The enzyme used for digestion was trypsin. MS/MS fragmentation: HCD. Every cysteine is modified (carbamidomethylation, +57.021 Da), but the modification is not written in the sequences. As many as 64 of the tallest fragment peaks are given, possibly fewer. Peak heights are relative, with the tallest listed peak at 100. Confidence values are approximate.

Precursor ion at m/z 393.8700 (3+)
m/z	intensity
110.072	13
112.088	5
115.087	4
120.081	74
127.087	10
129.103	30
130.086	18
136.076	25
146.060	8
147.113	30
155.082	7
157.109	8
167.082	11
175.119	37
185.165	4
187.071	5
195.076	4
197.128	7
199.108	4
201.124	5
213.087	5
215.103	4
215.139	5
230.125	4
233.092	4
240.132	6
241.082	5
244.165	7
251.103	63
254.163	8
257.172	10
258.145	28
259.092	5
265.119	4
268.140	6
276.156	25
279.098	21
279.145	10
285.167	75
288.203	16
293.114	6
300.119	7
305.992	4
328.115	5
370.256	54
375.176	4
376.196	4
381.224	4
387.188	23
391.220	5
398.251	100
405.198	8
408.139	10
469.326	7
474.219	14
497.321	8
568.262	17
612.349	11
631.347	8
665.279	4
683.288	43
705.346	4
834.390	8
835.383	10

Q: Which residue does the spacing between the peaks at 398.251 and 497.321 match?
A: Difference 99.070, in line with valine (V) (residue mass 99.068).

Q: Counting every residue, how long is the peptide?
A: Length: 9 residues.

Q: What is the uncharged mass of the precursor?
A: It is 1178.588 Da, since (m/z − 1.00728) × 3 gives that value.

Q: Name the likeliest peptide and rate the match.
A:
- RQLVDYEEK: highly likely, 90%

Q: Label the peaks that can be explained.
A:
* 112.088 = Imm-R-17
* 129.103 = y1-18
* 130.086 = y1-17
* 136.076 = Imm-Y
* 147.113 = y1
* 215.103 = internal-VD
* 241.082 = internal-EE-18
* 251.103 = internal-DY-28
* 257.172 = a2
* 258.145 = y2-18
* 259.092 = internal-EE
* 265.119 = internal-YE-28
* 268.140 = b2-17
* 276.156 = y2
* 279.098 = internal-DY
* 285.167 = b2
* 293.114 = internal-YE
* 370.256 = a3
* 381.224 = b3-17
* 387.188 = y3-18
* 398.251 = b3
* 405.198 = y3
* 408.139 = internal-DYE
* 469.326 = a4
* 497.321 = b4
* 568.262 = y4
* 612.349 = b5
* 665.279 = y5-18
* 683.288 = y5

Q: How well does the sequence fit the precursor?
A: That is an error of -4.2 ppm, since the calculated m/z is 393.8717.